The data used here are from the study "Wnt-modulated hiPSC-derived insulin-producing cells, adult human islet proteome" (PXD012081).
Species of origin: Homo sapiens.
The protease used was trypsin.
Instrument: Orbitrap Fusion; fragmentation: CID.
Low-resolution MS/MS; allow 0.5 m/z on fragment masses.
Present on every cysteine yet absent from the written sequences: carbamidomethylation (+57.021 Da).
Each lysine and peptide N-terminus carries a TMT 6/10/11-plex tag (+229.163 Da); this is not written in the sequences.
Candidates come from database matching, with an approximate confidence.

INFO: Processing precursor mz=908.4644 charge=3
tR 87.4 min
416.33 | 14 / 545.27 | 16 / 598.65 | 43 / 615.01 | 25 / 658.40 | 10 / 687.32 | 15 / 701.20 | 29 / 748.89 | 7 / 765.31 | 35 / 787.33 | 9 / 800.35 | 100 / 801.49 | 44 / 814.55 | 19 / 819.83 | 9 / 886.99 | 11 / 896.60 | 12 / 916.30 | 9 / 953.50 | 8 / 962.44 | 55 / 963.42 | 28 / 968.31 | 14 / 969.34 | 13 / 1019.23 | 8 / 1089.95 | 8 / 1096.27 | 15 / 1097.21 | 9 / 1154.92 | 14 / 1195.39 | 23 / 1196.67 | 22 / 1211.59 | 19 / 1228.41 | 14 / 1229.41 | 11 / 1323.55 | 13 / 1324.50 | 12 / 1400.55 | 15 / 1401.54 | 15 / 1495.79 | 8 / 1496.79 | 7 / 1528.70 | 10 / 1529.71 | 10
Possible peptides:
* QNSQLPAQVQN[Deamidated]GPSQEELEIQR	90%
Mods: deamidation on N11; Chemical formula: C111[13C]4H188N33[15N]O42; Precursor mass error: -0.4 ppm; Explained intensity: 86%; Bonds covered: 12 of 21; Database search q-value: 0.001; Protein match: Protein enabled homolog (ENAH, Q8N8S7); Location: 123-144; Observed mass: 2722.371 Da; Residues whose order the peaks leave open: Q1-Q4, P6-A7, N11-G12, P13-Q15, I20-R22
Annotated peaks: y_3 416.33, y_4 545.27, y_5 658.40, y_6 787.33, y_7 916.30, y_10 1228.41, y_10++ 615.01, y_12 1400.55, y_12++ 701.20, y_13 1528.70, y_13++ 765.31, y_14++ 814.55, y_17++ 962.44, y_18++ 1019.23, b_4 687.32, b_5 800.35, b_7 968.31, b_8 1096.27, b_9 1195.39, b_9++ 598.65, b_10 1323.55, b_12 1495.79, b_18++ 1089.95, b_19++ 1154.92, y_17-H2O++ 953.50, b_20++ or y_10-NH3 1211.59, b_5 isotope 801.49, b_8 isotope 1097.21, y_10 isotope 1229.41, b_10 isotope 1324.50, y_12 isotope 1401.54, b_12 isotope 1496.79, y_13 isotope 1529.71